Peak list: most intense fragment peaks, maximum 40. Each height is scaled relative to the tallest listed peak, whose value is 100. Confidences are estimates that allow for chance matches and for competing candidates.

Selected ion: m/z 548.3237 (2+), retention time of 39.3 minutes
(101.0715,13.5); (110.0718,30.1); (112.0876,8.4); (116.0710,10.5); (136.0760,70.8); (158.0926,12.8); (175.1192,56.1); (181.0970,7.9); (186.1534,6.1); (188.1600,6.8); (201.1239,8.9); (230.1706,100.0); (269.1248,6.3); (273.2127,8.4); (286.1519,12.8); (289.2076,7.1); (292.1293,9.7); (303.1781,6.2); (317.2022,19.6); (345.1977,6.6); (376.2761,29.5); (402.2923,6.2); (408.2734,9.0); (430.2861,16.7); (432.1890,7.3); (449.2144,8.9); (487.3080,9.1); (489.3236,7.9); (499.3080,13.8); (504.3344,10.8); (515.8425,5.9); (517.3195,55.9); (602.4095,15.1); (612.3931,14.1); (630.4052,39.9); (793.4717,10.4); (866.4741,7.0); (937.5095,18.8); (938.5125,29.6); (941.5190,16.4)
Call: [TMT6plex]-SISLYQR
P(correct): 99%
Mods: a TMT 6/10/11-plex tag on the N-terminus
Chemical formula: C46[13C]4H83N12[15N]O14
Calculated monoisotopic mass: 1094.6287 Da
Precursor mass error: +3.8 ppm
Bonds covered: 6 of 6
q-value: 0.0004
Protein match: Protein FAM210A (Fam210a, Q8BGY7)
Protein's organism: Mus musculus
Assigned peaks:
imm(Q) 101.0715
imm(R-NH3) 112.0876
imm(Y) 136.0760
y1-NH3 158.0926
y1 175.1192
IS internal 201.1239
tag ion 230.1706
y2-NH3 286.1519
a1 289.2076
YQ internal 292.1293
y2 303.1781
b1 317.2022
a2 402.2923
b2 430.2861
y3-NH3 449.2144
a3 489.3236
b3-H2O 499.3080
b3 517.3195
a4 602.4095
b4-H2O 612.3931
b4 630.4052
b5 793.4717

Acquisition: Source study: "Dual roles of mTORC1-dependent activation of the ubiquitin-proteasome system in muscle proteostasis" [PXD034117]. Sample from Mus musculus. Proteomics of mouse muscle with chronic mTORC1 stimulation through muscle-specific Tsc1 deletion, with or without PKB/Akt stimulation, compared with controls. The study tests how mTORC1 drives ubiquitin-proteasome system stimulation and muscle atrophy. Experimental condition: material: skeletal muscle. Proteolytic enzyme: trypsin. Mass spectrometer used: Q Exactive HF.